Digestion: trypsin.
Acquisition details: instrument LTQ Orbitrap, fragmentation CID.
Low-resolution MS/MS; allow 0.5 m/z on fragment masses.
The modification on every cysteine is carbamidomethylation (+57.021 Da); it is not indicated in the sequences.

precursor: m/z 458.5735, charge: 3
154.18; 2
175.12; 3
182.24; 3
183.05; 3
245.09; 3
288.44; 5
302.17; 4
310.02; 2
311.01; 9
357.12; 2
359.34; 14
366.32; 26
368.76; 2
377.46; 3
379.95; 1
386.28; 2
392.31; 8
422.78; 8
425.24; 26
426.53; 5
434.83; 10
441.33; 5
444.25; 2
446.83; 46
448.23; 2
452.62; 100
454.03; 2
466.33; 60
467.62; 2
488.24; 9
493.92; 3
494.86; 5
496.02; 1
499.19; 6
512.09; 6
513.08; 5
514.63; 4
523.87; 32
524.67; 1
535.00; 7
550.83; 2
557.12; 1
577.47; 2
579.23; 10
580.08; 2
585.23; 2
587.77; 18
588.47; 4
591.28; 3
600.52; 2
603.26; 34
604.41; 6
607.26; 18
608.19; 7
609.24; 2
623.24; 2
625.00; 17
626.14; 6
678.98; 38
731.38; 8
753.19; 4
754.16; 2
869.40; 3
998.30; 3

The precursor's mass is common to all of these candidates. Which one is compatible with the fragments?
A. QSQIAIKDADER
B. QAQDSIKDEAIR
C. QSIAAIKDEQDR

Answer: B (QAQDSIKDEAIR). Matching b and y ions: 4 for A, 16 for B and 7 for C.

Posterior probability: 0.99
Annotation: 452.62: p-H2O 3+, 466.33: y8 2+, 603.26: y5, 523.87: y9 2+, 366.32: y6 2+, 425.24: b4-H2O, 587.77: y10 2+, 359.34: y3, 579.23: y10-NH3 2+ or y10-H2O 2+, 434.83: b8-H2O 2+, 311.01: b3-NH3, 488.24: y4, 422.78: y7 2+, 392.31: y10 3+, 731.38: y6, 604.41: y5 13C, 512.09: b5-H2O, 302.17: y5 2+, 175.12: y1, 869.40: b8-NH3, 623.24: y11 2+